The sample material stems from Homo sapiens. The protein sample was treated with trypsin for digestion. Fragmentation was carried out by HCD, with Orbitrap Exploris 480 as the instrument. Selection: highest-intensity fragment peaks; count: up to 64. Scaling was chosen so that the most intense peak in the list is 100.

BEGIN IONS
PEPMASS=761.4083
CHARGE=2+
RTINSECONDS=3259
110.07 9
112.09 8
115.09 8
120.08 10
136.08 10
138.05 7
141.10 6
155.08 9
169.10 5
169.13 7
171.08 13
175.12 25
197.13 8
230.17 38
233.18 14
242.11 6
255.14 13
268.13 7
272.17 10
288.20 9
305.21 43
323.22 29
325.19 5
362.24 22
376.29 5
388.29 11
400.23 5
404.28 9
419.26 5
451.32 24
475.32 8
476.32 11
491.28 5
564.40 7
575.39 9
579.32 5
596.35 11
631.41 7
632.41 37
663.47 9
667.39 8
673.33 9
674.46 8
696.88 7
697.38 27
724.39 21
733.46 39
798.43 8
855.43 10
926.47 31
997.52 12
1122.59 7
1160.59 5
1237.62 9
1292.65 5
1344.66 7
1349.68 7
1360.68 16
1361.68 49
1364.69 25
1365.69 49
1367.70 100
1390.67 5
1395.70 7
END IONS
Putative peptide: (tmtpro)-GYAQMAPVQPR, probability 99%
Modifications: a TMTpro tag on the N-terminus
Molecular formula: C61[13C]7H109N17[15N]2O18S
Theoretical neutral mass: 1520.8094 Da
Mass error: -4.8 ppm
Matched intensity: 26%
Protein's organism: Homo sapiens
Neutral mass: 1520.802 Da
Peak annotations: 175.12 is y1+, 272.17 is y2+, 400.23 is y3+, 667.39 is y6+, 798.43 is y7+, 997.52 is y9+, 1160.59 is y10+, 362.24 is b1+, 724.39 is b4+, 855.43 is b5+, 926.47 is b6+, 1122.59 is b8+, 255.14 is y2-NH3+, 579.32 is y5-NH3+, 325.19 is internal PVQ, 112.09 is Imm-R-NH3, 136.08 is Imm-Y, 305.21 is intact tag